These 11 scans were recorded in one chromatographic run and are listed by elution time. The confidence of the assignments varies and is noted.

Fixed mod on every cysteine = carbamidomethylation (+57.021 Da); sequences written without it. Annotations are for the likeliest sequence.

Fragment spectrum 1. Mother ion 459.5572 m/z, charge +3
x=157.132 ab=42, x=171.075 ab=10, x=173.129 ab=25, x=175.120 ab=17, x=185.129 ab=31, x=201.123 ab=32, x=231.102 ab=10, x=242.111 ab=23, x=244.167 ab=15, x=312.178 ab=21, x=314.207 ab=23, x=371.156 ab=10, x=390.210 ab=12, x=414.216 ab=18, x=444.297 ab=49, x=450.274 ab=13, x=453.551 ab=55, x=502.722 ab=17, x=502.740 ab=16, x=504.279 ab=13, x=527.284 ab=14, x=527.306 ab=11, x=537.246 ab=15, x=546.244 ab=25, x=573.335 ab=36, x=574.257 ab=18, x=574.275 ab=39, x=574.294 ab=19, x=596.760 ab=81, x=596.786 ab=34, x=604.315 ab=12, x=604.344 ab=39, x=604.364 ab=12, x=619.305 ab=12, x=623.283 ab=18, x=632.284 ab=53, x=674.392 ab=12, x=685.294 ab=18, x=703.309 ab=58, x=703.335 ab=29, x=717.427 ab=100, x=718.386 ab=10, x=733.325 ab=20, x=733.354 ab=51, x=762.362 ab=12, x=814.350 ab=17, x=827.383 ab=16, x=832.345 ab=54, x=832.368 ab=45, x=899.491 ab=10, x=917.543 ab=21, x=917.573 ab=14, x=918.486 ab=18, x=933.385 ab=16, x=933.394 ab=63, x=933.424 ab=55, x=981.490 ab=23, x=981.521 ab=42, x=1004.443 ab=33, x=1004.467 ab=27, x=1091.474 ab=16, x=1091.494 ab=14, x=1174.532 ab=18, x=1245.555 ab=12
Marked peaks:
* 175.120 = y1
* 312.178 = y2
* 574.275 = y4
* 703.309 = y5
* 832.368 = y6
* 933.394 = y7
* 1004.443 = y8
* 502.722 = y8++
* 1091.474 = y9
* 546.244 = y9++
* 596.760 = y10++
* 632.284 = y11++
* 185.129 = b2
* 685.294 = y5-H2O
* 814.350 = y6-H2O
* 537.246 = y9-H2O++
* 1174.532 = y10-H2O
* 1245.555 = y11-H2O
* 623.283 = y11-H2O++
* 527.284 = b6-H2O
* 157.132 = a2
* 453.551 = p-H2O+++
Call: LATSATEEDFHR
P(correct): 99%
Also possible: n/a
Share of listed intensity explained: 41%; Species: Strongyloides stercoralis; Residues the ladder does not order: D9-F10

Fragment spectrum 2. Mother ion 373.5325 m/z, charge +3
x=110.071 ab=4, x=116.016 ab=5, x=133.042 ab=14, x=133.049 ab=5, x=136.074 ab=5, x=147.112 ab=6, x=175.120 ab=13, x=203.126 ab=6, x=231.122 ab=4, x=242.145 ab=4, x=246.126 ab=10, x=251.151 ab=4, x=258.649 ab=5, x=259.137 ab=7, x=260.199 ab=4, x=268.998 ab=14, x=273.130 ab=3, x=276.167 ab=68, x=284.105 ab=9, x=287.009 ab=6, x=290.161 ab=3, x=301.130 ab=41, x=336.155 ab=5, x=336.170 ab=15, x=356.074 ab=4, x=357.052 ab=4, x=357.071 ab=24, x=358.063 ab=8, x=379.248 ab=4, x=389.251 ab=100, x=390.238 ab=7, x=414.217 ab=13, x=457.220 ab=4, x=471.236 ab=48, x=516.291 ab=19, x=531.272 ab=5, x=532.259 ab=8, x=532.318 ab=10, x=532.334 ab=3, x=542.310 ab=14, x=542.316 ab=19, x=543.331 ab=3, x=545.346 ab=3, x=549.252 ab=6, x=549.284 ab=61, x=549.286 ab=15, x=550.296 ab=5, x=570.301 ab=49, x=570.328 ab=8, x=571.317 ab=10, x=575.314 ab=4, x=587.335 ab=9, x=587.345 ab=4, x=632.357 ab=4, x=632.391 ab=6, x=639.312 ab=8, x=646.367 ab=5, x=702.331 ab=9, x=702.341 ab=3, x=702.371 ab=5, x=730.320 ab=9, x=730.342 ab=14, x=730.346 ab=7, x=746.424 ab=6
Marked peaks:
* 175.120 = y1
* 276.167 = y2
* 389.251 = y3
* 549.284 = y4
* 301.130 = b2
* 414.217 = b3
* 471.236 = b4
* 570.301 = b5
* 730.342 = b6
* 259.137 = y2-NH3
* 531.272 = y4-H2O
* 532.259 = y4-NH3
* 273.130 = a2
* 542.310 = a5
* 702.341 = a6
* 251.151 = int(HL)
* 110.071 = imm. H
* 133.042 = imm. C(cam)
* 136.074 = imm. Y
Call: YHLGVCITR
P(correct): 99%
Also possible: n/a
Share of listed intensity explained: 59%; Species: Strongyloides stercoralis; Residues the ladder does not order: Y1-H2

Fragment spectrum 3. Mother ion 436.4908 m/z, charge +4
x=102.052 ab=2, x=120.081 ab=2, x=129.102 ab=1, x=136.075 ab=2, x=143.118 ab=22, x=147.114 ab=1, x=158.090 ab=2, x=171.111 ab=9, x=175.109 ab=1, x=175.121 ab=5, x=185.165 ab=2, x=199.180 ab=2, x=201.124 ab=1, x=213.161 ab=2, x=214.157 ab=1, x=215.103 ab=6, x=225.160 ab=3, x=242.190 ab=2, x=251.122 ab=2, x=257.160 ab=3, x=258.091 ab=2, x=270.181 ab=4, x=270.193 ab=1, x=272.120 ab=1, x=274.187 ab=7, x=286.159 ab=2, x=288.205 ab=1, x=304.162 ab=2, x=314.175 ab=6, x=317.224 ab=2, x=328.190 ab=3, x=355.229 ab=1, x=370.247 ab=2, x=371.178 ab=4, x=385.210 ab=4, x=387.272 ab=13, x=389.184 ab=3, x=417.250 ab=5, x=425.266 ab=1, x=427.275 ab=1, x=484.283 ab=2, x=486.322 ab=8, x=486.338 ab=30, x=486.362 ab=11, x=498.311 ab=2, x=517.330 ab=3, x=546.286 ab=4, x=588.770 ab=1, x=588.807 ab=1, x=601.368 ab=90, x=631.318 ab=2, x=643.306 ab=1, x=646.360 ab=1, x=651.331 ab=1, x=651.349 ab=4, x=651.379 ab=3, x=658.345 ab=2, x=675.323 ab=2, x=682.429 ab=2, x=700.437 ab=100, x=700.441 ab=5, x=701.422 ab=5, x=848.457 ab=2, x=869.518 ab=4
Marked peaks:
* 175.121 = y1
* 425.266 = y3
* 651.349 = y5
* 355.229 = b3
* 158.090 = y1-NH3
* 651.331 = b11-NH3++
* 199.180 = a2
Call: LLQLVCDIHPELHR
P(correct): 90%
Also possible: n/a
Share of listed intensity explained: 4%; Species: Strongyloides stercoralis; Residues the ladder does not order: L1-Q3, L4-H9, P10-E11, L12-H13
Likely interfering peptide: GIVDVLVR/2 at m/z 435.78, with b2 171.111, b3 270.181, y2 274.187, b4 385.210, y3 387.272, y4 486.338, y5 601.368, y6 700.437

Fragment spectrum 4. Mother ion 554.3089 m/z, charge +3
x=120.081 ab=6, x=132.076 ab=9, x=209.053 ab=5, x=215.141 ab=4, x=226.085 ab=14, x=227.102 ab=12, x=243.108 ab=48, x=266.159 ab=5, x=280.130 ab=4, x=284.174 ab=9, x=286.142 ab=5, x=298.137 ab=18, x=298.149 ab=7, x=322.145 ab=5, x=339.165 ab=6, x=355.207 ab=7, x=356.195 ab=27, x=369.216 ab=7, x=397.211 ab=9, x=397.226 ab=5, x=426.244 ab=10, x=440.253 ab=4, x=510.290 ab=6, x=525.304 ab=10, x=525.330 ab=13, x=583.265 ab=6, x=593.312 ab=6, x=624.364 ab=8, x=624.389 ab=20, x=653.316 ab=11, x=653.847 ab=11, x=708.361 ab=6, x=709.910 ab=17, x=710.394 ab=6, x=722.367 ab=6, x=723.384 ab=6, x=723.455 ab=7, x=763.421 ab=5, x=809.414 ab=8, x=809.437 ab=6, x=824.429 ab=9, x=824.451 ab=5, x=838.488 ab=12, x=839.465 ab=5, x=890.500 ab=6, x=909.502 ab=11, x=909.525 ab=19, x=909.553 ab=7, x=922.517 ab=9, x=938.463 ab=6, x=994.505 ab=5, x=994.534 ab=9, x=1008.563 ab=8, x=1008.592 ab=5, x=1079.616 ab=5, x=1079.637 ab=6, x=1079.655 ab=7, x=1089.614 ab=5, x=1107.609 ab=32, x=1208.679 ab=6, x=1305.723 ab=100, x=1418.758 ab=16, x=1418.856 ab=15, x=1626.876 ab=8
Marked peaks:
* 284.174 = y2
* 355.207 = y3
* 426.244 = y4
* 525.304 = y5
* 624.389 = y6
* 723.455 = y7
* 838.488 = y8
* 909.525 = y9
* 1008.592 = y10
* 1079.616 = y11
* 1208.679 = y12
* 1305.723 = y13
* 709.910 = y14++
* 243.108 = b2
* 356.195 = b3
* 653.316 = b6
* 938.463 = b9
* 226.085 = b2-NH3
* 339.165 = b3-NH3
* 227.102 = int(PE)
* 286.142 = int(VAD)
* 397.211 = int(PEAV)
Call: NQLPEAVADVVVAAHK
P(correct): 99%
Also possible: n/a
Share of listed intensity explained: 52%; Residues the ladder does not order: N1-Q2, H15-K16

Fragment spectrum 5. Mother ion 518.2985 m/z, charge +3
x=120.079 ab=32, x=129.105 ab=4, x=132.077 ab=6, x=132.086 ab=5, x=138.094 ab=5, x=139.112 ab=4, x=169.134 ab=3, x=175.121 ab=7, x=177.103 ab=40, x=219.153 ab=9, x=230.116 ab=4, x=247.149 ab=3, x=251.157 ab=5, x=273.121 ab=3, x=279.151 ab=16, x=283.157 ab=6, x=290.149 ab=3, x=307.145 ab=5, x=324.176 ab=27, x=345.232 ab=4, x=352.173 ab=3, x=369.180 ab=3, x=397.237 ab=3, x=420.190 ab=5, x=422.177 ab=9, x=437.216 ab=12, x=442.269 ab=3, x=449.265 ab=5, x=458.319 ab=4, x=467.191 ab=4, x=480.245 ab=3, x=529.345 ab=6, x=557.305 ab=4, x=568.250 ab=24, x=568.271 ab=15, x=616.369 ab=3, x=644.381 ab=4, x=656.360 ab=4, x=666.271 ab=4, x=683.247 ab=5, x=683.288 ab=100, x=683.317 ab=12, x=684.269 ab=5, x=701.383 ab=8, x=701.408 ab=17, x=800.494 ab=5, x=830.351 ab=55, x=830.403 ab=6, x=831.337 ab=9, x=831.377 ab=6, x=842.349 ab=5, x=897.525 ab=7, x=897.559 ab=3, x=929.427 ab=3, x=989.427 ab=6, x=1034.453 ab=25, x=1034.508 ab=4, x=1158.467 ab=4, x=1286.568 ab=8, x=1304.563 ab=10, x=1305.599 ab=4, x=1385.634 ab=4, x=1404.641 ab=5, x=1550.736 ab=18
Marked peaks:
* 175.121 = y1
* 345.232 = y3
* 458.319 = y4
* 529.345 = y5
* 644.381 = y6
* 701.408 = y7
* 897.525 = y9
* 449.265 = y9++
* 230.116 = b3
* 442.269 = b5
* 557.305 = b6
* 656.360 = b7
Call: TGAIVDVPVGDALLGR
P(correct): 90%
Also possible: n/a
Share of listed intensity explained: 10%; Residues the ladder does not order: T1-A3, I4-V5, P8-V9, L14-G15

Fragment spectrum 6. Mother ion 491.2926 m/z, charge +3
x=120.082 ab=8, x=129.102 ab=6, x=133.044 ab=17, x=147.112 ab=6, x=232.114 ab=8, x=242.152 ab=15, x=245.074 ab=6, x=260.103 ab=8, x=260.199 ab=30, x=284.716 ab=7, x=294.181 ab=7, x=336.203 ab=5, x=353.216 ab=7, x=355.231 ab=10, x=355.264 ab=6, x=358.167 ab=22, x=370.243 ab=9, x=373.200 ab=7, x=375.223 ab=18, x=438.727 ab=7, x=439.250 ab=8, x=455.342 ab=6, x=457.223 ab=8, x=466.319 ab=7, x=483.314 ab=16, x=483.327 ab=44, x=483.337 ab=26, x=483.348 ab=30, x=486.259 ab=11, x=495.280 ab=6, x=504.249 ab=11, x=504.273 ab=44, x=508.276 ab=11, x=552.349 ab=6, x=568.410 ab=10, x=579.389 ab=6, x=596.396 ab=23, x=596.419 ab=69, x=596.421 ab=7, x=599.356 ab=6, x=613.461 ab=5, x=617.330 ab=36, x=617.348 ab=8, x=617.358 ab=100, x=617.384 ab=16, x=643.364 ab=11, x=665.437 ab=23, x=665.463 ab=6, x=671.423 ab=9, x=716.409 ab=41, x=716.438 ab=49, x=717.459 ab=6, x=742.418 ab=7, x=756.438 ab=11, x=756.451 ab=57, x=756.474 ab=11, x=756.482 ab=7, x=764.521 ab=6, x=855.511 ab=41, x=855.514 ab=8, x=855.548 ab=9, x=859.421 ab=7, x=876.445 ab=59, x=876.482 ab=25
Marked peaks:
* 147.112 = y1
* 260.199 = y2
* 375.223 = y3
* 504.273 = y4
* 617.348 = y5
* 716.409 = y6
* 876.445 = y7
* 438.727 = y7++
* 370.243 = b3
* 483.327 = b4
* 596.419 = b5
* 756.438 = b6
* 855.511 = b7
* 129.102 = y1-H2O
* 486.259 = y4-H2O
* 859.421 = y7-NH3
* 353.216 = b3-NH3
* 579.389 = b5-NH3
* 355.231 = int(LQI)
* 133.044 = imm. C(cam)
Call: KLQIICVIEDLK
P(correct): 99%
Also possible: n/a
Share of listed intensity explained: 40%; Residues the ladder does not order: K1-Q3

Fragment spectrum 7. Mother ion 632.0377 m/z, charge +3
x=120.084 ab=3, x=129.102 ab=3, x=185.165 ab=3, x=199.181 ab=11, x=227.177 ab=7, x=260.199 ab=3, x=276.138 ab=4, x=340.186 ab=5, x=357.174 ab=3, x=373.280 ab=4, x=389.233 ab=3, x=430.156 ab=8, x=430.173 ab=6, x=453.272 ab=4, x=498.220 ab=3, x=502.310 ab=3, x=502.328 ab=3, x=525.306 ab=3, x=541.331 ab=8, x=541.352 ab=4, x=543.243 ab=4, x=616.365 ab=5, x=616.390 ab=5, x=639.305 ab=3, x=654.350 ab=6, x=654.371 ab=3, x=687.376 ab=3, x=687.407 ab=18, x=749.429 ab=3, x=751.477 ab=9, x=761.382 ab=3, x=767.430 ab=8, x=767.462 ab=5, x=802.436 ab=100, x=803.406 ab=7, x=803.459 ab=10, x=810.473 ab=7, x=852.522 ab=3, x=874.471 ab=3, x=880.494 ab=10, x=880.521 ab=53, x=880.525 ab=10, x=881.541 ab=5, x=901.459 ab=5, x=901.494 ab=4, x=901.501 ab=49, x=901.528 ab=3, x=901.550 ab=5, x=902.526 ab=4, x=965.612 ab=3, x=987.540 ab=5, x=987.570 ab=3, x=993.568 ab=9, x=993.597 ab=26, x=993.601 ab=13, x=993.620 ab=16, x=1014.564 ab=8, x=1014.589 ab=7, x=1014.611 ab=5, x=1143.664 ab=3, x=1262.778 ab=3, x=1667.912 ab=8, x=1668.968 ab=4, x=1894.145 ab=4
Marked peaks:
* 260.199 = y2
* 373.280 = y3
* 502.328 = y4
* 616.365 = y5
* 687.407 = y6
* 802.436 = y7
* 901.501 = y8
* 1014.589 = y9
* 1667.912 = y15
* 227.177 = b2
* 541.331 = b5
* 751.477 = b7
* 880.521 = b8
* 993.597 = b9
* 129.102 = y1-H2O
* 453.272 = b4-NH3
* 199.181 = a2
* 852.522 = a8
* 965.612 = a9
* 340.186 = int(PLE)
* 430.156 = int(DANE)
Call: LLDKAPLELVDANELLK
P(correct): 99%
Also possible: n/a
Share of listed intensity explained: 60%; Residues the ladder does not order: D3-A5, P6-L7, L16-K17

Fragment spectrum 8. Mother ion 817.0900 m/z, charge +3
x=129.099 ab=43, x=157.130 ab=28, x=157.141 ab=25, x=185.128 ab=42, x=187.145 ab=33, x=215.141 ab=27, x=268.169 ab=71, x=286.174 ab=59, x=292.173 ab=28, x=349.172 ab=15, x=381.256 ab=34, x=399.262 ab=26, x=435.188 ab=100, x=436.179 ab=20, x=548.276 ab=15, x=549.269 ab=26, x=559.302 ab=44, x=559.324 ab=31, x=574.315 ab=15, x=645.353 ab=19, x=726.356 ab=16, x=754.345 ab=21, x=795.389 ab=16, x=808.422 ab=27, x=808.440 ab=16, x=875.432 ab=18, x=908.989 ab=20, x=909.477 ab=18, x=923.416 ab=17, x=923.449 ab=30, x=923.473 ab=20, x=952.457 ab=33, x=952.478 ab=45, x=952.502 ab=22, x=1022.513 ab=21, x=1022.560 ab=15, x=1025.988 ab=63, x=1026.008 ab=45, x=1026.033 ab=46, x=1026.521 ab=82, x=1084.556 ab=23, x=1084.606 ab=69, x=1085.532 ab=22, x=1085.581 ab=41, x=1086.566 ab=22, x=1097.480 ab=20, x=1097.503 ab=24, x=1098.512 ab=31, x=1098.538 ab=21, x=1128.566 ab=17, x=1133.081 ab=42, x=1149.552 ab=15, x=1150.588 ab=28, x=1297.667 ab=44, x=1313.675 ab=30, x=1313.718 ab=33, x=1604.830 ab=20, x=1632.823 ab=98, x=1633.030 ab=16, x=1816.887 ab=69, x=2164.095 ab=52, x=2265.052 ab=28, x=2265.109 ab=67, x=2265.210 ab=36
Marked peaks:
* 574.315 = y5
* 645.353 = y6
* 808.422 = y7
* 923.449 = y8
* 1022.513 = y9
* 1150.588 = y10
* 1297.667 = y11
* 1604.830 = y14
* 1816.887 = y16
* 952.457 = y17++
* 1025.988 = y18++
* 2164.095 = y19
* 2265.109 = y20
* 1133.081 = y20++
* 185.128 = b2
* 286.174 = b3
* 399.262 = b4
* 268.169 = b3-H2O
* 381.256 = b4-H2O
Call: AITIFSPDGHLFQVDYAQEAVK
P(correct): 99%
Also possible: n/a
Share of listed intensity explained: 35%; Species: Strongyloides stercoralis; Residues the ladder does not order: A1-I2, P7-D8, G9-L11, Q18-K22

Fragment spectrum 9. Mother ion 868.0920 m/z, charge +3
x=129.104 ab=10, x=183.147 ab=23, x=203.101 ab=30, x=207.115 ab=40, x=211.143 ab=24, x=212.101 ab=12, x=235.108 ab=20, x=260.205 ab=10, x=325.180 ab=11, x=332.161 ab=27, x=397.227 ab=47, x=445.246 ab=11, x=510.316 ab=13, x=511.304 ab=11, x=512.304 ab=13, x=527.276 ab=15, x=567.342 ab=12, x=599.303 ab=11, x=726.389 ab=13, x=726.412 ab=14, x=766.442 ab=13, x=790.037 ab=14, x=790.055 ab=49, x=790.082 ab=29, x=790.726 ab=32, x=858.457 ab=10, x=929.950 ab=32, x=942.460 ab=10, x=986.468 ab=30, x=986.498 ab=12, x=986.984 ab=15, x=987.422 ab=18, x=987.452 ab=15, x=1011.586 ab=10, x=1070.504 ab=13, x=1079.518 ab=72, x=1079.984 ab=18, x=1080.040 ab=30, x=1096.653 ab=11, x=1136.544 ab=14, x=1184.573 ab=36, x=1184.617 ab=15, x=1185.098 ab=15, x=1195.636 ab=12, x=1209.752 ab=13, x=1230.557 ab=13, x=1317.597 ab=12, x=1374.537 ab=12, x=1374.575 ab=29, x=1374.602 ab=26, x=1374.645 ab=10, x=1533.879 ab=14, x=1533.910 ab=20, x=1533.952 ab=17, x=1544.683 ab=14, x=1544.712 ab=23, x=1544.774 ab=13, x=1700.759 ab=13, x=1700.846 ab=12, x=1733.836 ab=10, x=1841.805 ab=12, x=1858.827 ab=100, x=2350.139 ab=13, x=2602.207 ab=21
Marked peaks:
* 599.303 = y5
* 987.422 = y8
* 1374.575 = y12
* 1544.683 = y14
* 1700.759 = y16
* 1858.827 = y18
* 986.468 = y19++
* 1079.518 = y20++
* 1184.573 = y22++
* 790.055 = y22+++
* 235.108 = b2
* 332.161 = b3
* 445.246 = b4
* 1841.805 = y18-NH3
* 1070.504 = y20-H2O++
* 2350.139 = y22-H2O
* 726.389 = b6-H2O
* 207.115 = a2
Call: SFPIWLGTGVGLGSGWNNCSHDLK
P(correct): 90%
Also possible: n/a
Share of listed intensity explained: 40%; Residues the ladder does not order: S1-F2, G7-T8, G9-V10, G11-L12, G13-W16, N17-C19, S20-K24

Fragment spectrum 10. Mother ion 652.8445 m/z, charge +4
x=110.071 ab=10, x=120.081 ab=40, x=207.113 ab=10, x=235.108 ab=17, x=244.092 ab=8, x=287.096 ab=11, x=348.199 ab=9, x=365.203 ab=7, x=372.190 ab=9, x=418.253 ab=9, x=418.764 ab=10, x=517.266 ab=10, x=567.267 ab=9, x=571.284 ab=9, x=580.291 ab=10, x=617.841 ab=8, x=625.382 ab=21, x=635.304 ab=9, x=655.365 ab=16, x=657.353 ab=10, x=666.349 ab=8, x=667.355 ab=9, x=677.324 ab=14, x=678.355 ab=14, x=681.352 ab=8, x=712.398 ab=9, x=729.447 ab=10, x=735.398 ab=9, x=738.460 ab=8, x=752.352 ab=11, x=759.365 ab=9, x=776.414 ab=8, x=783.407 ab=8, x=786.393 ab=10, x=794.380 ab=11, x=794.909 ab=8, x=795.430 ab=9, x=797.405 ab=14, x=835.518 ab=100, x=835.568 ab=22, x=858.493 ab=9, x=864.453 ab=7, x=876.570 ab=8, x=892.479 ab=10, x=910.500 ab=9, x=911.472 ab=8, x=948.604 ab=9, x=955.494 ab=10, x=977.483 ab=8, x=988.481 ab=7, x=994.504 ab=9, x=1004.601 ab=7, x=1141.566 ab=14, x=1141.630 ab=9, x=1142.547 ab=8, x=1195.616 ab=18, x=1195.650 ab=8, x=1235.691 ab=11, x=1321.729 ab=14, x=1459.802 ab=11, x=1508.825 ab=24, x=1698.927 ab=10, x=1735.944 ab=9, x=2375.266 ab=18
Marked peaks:
* 1195.616 = y11
* 1508.825 = y14
* 1735.944 = y16
* 657.353 = b6
* 786.393 = b7
* 712.398 = y7-NH3
* 110.071 = imm. H
Call: ITEEAIESNLSLIAEHEGEIVGVR
P(correct): 60%
Also possible: n/a
Likely interfering peptide: FSINLHTAAADFSGNDIPLHISIR/4 at m/z 653.10, with b2 235.108, y5 625.382, y7 835.518, y8 948.604, b11 1141.566, y12 1321.729, y22 2375.266

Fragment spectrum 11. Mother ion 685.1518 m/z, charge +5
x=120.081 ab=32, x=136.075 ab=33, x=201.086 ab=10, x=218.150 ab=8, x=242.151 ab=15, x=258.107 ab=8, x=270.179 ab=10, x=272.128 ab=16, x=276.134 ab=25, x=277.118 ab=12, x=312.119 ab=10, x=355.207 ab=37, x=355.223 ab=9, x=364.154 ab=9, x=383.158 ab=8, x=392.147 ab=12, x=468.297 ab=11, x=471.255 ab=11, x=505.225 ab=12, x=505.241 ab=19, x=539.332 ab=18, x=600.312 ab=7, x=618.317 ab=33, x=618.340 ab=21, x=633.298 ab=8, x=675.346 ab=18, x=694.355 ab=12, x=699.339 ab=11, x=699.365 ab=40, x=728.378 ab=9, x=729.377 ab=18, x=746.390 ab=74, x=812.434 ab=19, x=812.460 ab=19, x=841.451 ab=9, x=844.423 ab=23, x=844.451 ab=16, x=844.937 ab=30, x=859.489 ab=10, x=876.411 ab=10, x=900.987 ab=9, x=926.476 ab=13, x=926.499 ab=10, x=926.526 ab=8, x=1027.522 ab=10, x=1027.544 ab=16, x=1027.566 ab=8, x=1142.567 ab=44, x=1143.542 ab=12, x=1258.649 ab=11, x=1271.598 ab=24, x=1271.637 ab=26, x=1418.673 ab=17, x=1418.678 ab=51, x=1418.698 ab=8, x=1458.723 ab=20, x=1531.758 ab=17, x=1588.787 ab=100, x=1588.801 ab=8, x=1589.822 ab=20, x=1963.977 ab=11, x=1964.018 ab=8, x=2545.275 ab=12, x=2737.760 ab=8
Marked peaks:
* 218.150 = y2
* 355.207 = y3
* 468.297 = y4
* 539.332 = y5
* 699.365 = y6
* 812.434 = y7
* 926.499 = y8
* 1027.544 = y9
* 1142.567 = y10
* 1271.598 = y11
* 1418.673 = y12
* 1531.758 = y13
* 1588.787 = y14
* 844.423 = y15++
* 900.987 = y16++
* 1963.977 = y17
* 276.134 = b2
* 505.241 = b5
* 618.317 = b6
* 675.346 = b7
* 746.390 = b8
* 1258.649 = b13
* 1458.723 = b15
* 2545.275 = y23-H2O
* 600.312 = b6-H2O
* 728.378 = b8-H2O
* 841.451 = b9-H2O
* 201.086 = int(EA)
* 242.151 = int(LQ)
* 258.107 = int(QE)
* 270.179 = int(LVG)
* 277.118 = int(FE)
* 364.154 = int(EAY)
* 392.147 = int(FED)
* 120.081 = imm. F
* 136.075 = imm. Y
Call: FQSAAIGALQEAAEAYLVGLFEDTNLCAIHAK
P(correct): 99%
Also possible: n/a
Share of listed intensity explained: 66%; Species: Strongyloides stercoralis; Residues the ladder does not order: F1-Q2, S3-A5, L9-A13, E14-A15, A31-K32

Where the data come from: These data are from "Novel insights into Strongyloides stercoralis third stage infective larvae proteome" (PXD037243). Species: Strongyloides stercoralis. Sample details: material: infective third-stage larvae (iL3); time: 3 days agar plate culture; extract: RapiGest SF in TEAB lysate, tryptic digest. Protein digestion was performed with trypsin. The experiment used TripleTOF 5600 as its mass spectrometer.